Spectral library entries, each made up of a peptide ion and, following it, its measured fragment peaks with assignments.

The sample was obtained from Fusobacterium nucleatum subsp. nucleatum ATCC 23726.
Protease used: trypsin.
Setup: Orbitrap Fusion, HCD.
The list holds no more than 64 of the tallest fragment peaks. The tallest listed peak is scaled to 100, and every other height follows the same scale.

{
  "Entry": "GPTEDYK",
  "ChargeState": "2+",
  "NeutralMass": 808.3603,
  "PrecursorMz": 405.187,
  "mz": [102.055, 108.179, 110.071, 115.087, 120.080, 127.067, 127.086, 129.102, 130.086, 134.034, 136.076, 147.112, 149.436, 149.460, 149.485, 151.754, 155.082, 159.074, 171.114, 173.125, 173.446, 173.474, 175.119, 181.099, 191.121, 199.110, 201.121, 203.104, 221.897, 227.151, 231.099, 238.123, 245.077, 251.102, 277.131, 285.644, 292.168, 293.158, 310.177, 318.135, 319.134, 327.127, 332.133, 340.131, 341.135, 341.641, 346.125, 376.672, 387.184, 388.158, 396.674, 425.205, 443.178, 458.210, 475.242, 481.192, 536.228, 554.248, 570.279, 655.297, 665.273],
  "intensity": [7, 3, 15, 4, 54, 7, 85, 64, 29, 4, 42, 59, 8, 16, 5, 4, 38, 4, 6, 5, 43, 5, 9, 5, 6, 6, 6, 8, 4, 5, 16, 5, 10, 8, 8, 9, 10, 7, 100, 39, 14, 5, 27, 7, 15, 7, 41, 5, 5, 8, 31, 25, 13, 5, 19, 7, 7, 18, 13, 33, 8],
  "ion": ["Imm-E", "", "", "", "", "", "a2", "y1-H2O", "y1-NH3", "", "Imm-Y", "y1", "", "", "", "", "b2", "", "internal-PT-CO", "", "", "", "", "internal-PT-H2O", "", "internal-PT", "", "internal-TE-CO", "", "", "internal-TE", "b3-H2O", "internal-ED", "", "", "", "y2-H2O", "", "y2", "", "", "", "", "", "", "", "internal-TED", "", "", "", "parent-NH3^2+", "y3", "internal-PTED", "", "", "", "", "y4", "", "y5", ""]
}
Match confidence: 99%

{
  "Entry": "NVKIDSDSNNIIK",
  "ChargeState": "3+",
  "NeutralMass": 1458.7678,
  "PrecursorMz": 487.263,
  "mz": [127.087, 129.102, 130.086, 136.076, 141.102, 147.113, 169.097, 173.432, 173.468, 175.121, 186.124, 199.181, 200.141, 200.181, 202.082, 214.119, 227.177, 228.134, 229.090, 238.156, 242.188, 244.169, 260.198, 263.141, 266.150, 280.169, 299.094, 308.163, 316.134, 325.188, 342.186, 351.238, 357.220, 361.177, 373.284, 384.196, 426.235, 429.211, 431.168, 438.278, 444.251, 455.302, 459.227, 470.278, 494.256, 524.230, 541.251, 553.288, 559.274, 570.332, 584.336, 601.368, 615.324, 623.846, 624.330, 688.402, 755.362, 772.386, 803.426, 874.412, 890.457, 987.487, 988.470, 1005.493],
  "intensity": [9, 85, 37, 9, 8, 78, 12, 28, 9, 5, 56, 27, 9, 7, 11, 11, 51, 6, 6, 12, 14, 5, 100, 10, 11, 9, 6, 19, 16, 19, 12, 7, 14, 5, 19, 5, 7, 14, 7, 6, 7, 10, 8, 7, 5, 5, 7, 8, 12, 8, 5, 22, 7, 5, 6, 34, 6, 8, 13, 7, 7, 9, 7, 13],
  "ion": ["", "y1-H2O", "y1-NH3", "", "", "y1", "", "", "", "", "a2", "internal-II-CO", "internal-NI-CO", "", "internal-SN", "b2", "internal-II", "internal-NI", "", "", "y2-H2O", "y4^2+", "y2", "", "", "", "", "", "", "b3-NH3", "", "", "", "", "y3", "", "", "internal-SNNI", "", "b4-NH3", "", "b4", "", "", "", "", "", "b5-NH3", "", "b5", "y5-NH3", "y5", "y11-NH3^2+", "y11^2+", "", "y6", "b7-NH3", "b7", "y7", "", "y8", "y9-H2O", "y9-NH3", "y9"]
}
Match confidence: 99%

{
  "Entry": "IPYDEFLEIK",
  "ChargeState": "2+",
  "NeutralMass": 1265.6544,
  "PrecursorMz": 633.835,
  "mz": [126.055, 129.102, 130.086, 136.076, 147.113, 183.150, 211.145, 233.129, 242.187, 243.135, 245.078, 251.104, 260.198, 261.125, 277.120, 279.100, 371.232, 372.210, 376.153, 389.242, 390.210, 392.149, 408.143, 459.200, 477.210, 487.202, 489.235, 501.238, 502.328, 503.322, 505.210, 519.247, 521.217, 527.218, 555.215, 577.298, 606.276, 616.255, 618.288, 623.280, 624.274, 640.299, 649.398, 650.392, 652.267, 668.298, 737.355, 747.348, 760.429, 765.353, 778.441, 779.434, 797.342, 850.422, 866.401, 876.410, 893.469, 894.446, 895.430, 896.403, 910.432, 1007.481, 1056.532, 1153.587],
  "intensity": [4, 22, 20, 24, 46, 28, 22, 100, 6, 10, 9, 3, 62, 26, 6, 8, 20, 5, 45, 21, 18, 26, 12, 4, 6, 6, 5, 4, 21, 7, 40, 9, 4, 3, 10, 77, 5, 6, 7, 3, 12, 4, 23, 9, 25, 7, 11, 9, 5, 22, 26, 12, 12, 3, 5, 6, 84, 64, 23, 4, 3, 7, 78, 24],
  "ion": ["", "y1-H2O", "y1-NH3", "Imm-Y", "y1", "a2", "b2", "internal-PY-CO", "y2-H2O", "internal-LE", "internal-DE", "internal-YD-CO", "y2", "internal-PY", "internal-EF", "internal-YD", "y3-H2O", "", "internal-PYD", "y3", "", "internal-DEF", "internal-YDE", "", "", "", "b4", "", "y4", "", "", "internal-EFLE", "", "", "internal-YDEF", "y9^2+", "", "", "b5", "", "", "", "y5", "", "internal-PYDEF", "", "a6", "b6-H2O", "y6-H2O", "b6", "y6", "", "", "", "", "", "y7", "", "", "", "", "b8", "y8", "y9"]
}
Match confidence: 99%